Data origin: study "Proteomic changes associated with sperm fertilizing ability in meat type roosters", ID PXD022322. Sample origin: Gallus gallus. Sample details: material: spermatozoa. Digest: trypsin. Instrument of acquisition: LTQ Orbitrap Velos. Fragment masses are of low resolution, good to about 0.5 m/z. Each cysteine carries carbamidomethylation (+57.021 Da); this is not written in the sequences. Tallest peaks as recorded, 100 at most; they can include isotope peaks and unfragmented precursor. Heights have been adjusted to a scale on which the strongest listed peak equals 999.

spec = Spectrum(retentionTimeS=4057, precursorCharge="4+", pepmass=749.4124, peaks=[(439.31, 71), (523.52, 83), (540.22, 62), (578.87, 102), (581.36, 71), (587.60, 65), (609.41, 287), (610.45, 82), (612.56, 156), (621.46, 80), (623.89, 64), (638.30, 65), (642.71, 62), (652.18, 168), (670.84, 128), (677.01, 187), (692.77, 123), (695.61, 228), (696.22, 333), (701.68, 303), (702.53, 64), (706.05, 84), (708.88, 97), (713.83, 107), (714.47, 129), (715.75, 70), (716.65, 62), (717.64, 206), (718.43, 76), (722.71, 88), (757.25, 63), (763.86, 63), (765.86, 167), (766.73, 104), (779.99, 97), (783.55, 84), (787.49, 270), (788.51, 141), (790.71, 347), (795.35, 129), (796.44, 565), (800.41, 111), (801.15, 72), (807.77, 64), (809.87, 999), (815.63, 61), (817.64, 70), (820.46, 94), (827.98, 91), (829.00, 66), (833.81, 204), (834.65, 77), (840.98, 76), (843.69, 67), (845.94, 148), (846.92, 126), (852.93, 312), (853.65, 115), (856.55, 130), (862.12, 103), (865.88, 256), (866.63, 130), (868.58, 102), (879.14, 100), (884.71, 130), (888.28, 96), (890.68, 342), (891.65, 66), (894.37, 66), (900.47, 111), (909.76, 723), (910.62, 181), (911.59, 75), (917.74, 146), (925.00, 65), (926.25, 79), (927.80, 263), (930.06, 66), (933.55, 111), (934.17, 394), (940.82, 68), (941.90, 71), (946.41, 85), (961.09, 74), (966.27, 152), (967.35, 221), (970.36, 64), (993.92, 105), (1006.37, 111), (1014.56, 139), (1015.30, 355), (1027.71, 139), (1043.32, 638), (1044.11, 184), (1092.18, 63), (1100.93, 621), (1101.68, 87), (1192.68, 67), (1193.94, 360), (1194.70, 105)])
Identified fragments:
809.87  y14^2
909.76  y16^2
1043.32  y19^2
1100.93  y20^2
796.44  y21^3
1193.94  y21^2
890.68  y24^3
696.22  y19^3
852.93  y23^3
701.68  y12^2
609.41  b6
612.56  y5
966.27  y17^2
917.74  y8
1014.56  y18^2
1027.71  y9-H2O
795.35  b7 or b22^3
820.46  y7
610.45  b6 isotope
439.31  b4
Match: PVELGLWDGPLSLSEVEQKPAHPLRVK
Estimated confidence: 99%
Modified residues: none
Monoisotopic mass: 2993.6338 Da
Error: -4.5 ppm
Intensity explained: 41%
Source protein: Phosphatidylethanolamine-binding protein 1 (PEBP1, A0A8V0ZTA5)
Organism: Gallus gallus
Precursor neutral mass: 2993.620 Da
Order not fixed by the main ion series: P1-E3, G5-L6, S12-L13, S14-E15, V16-K19, A21-H22, P23-K27